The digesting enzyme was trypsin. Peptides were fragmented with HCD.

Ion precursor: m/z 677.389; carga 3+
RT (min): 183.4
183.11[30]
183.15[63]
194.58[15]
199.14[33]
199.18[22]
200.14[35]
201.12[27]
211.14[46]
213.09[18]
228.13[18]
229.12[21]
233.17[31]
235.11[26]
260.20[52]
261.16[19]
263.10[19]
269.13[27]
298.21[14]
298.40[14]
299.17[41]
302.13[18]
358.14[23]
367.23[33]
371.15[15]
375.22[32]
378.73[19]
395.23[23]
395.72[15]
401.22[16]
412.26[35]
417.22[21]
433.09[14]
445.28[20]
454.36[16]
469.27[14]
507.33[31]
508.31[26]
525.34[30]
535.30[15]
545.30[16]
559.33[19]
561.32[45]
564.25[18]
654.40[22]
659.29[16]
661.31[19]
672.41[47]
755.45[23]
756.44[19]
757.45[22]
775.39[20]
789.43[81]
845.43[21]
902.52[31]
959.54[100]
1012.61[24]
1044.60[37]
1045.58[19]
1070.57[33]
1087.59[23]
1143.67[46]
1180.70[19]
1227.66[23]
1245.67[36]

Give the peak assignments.
y2 260.20, y3 375.22, y5 561.32, y7 789.43, y8 902.52, y9 959.54, y10 1087.59, y12 1245.67, b2 228.13, b3 299.17, b4 412.26, b5 525.34, b6 672.41, y10-NH3 1070.57, y10-H2O²⁺ 535.30, y12-H2O 1227.66, b5-H2O 507.33, b5-NH3 508.31, b6-H2O 654.40, a2 200.14, internal-LD-CO 201.12, internal-LD 229.12, internal-IF-CO 233.17, internal-IF 261.16, internal-AII 298.21, internal-DSV 302.13, internal-AIIF 445.28

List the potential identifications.
QVAIIFIGTQGLLDSVDLK (prob. 0.99)

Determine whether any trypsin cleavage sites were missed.
Zero.